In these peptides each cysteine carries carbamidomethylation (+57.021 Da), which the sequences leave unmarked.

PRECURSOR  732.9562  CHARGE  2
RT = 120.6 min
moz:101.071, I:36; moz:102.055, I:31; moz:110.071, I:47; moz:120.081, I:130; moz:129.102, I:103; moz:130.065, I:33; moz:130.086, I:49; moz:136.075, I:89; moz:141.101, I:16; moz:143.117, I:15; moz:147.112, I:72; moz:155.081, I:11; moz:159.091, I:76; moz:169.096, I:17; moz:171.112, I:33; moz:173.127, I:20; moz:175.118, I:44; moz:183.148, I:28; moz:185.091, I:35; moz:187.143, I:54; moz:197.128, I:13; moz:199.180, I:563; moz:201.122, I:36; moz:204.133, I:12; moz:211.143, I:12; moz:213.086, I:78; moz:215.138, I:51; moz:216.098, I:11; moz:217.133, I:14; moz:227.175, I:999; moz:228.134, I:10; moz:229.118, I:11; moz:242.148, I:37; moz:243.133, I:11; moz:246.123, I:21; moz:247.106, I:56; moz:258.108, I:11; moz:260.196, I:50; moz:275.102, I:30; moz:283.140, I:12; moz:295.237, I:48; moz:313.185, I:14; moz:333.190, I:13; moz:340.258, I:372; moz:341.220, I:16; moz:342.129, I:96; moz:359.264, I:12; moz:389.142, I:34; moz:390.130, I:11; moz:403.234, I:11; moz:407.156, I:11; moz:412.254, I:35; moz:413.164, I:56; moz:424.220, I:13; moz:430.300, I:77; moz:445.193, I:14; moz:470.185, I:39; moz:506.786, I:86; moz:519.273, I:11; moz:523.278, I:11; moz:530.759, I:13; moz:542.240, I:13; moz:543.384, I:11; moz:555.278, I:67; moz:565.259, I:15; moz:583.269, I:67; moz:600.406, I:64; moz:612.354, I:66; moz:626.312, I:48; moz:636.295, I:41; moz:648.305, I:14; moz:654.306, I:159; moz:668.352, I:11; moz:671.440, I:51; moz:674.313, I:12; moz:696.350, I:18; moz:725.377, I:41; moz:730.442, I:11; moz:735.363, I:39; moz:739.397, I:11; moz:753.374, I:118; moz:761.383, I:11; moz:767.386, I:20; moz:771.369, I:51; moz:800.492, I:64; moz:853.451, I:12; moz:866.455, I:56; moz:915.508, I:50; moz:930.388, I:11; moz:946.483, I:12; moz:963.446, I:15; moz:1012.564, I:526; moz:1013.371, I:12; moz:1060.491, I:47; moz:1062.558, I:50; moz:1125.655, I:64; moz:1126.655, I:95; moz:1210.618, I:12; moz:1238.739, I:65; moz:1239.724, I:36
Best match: IIIIPDEAGLAVLK - near certain
Modified residues: none
Chemical formula: C69H121N15O19
Theoretical neutral mass: 1463.8963 Da
Error: +1.0 ppm
Share of listed intensity explained: 63%
Bonds covered: 12 of 13
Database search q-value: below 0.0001
From protein: Uncharacterized protein (MEDL_5652, A0A8S3Q6Q1)
Location: 469-482
Taxon: Mytilus edulis
Precursor neutral mass: 1463.898 Da
Matched peaks: 102.055 = immonium E | 129.102 = y1-H2O | 130.086 = y1-NH3 | 143.117 = internal GL-CO | 147.112 = y1 | 171.112 = internal GL | 183.148 = internal IP-CO | 185.091 = internal PD-CO | 199.180 = a2 | 211.143 = internal IP | 213.086 = internal PD | 227.175 = b2 | 242.148 = internal AGL | 258.108 = internal EAG | 260.196 = y2 | 313.185 = internal AGLA | 340.258 = b3 | 341.220 = internal GLAV | 342.129 = internal PDE | 359.264 = y3 | 413.164 = internal PDEA | 430.300 = y4 | 470.185 = internal PDEAG | 506.786 = y10^2 | 543.384 = y5 | 583.269 = internal PDEAGL | 600.406 = y6 | 671.440 = y7 | 800.492 = y8 | 915.508 = y9 | 1012.564 = y10 | 1125.655 = y11 | 1238.739 = y12

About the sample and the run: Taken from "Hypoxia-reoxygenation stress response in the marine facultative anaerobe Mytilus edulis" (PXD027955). Sample source (organism): Mytilus edulis. Experimental condition: material: digestive gland mitochondria; extract: phosphoprotein enrichment; treatment: normoxic control. Protein digestion was performed with trypsin. The instrument used was Q Exactive.